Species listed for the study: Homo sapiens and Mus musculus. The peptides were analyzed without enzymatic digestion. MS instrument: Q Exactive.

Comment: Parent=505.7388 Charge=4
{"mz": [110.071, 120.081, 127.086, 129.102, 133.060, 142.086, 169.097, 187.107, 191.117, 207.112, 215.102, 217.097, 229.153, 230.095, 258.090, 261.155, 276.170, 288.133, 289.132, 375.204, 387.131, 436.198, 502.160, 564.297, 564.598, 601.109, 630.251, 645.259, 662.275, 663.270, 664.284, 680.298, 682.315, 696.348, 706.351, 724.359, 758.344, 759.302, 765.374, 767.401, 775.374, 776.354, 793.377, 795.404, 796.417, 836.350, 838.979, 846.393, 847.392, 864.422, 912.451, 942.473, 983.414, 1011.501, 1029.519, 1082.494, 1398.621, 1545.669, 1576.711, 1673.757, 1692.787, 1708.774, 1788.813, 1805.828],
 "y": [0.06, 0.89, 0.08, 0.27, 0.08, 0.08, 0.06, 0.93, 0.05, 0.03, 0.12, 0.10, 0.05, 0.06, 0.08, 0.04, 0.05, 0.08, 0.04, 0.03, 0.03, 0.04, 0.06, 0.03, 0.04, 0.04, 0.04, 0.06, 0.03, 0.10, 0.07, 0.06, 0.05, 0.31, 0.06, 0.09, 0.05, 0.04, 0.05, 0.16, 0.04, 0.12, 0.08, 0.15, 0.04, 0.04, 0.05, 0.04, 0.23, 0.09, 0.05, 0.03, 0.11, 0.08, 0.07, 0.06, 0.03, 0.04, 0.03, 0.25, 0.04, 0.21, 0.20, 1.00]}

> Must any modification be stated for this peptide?
Affirmative: carbamidomethylation on C4 and carbamidomethylation on C12.

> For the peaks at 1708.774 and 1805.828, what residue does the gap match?
Delta = 97.054; match: proline (P) (residue mass 97.053).

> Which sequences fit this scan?
DVPC[Carbamidomethyl]EDKFSFVC[Carbamidomethyl]KFKN
Match confidence: 0.99
Lower-ranked matches: none in contention

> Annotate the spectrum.
1805.828 y14 | 187.107 a2 | 120.081 immonium F | 696.348 y5 | 1708.774 y13 | 1788.813 y14-17 | 215.102 b2 | 258.090 int(PC[Carbamidomethyl]) | 133.060 y1 | 1011.501 y8-18 | 1029.519 y8 | 502.160 int(PC[Carbamidomethyl]ED) | 230.095 int(PC[Carbamidomethyl]-28) | 276.170 int(KF) | 289.132 int(C[Carbamidomethyl]K) | 630.251 int(PC[Carbamidomethyl]EDK) | 261.155 y2 | 436.198 int(C[Carbamidomethyl]KF) | 387.131 int(PC[Carbamidomethyl]E) | 564.297 int(C[Carbamidomethyl]KFK)

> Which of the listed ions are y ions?
y1, y2, y5, y8, y13 and y14.

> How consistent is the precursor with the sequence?
With a calculated m/z of 505.7380, the error comes to +1.5 ppm.

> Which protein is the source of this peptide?
Lithostathine-1-alpha (REG1A, P05451, Homo sapiens), residues 151 to 166.

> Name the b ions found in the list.
b2.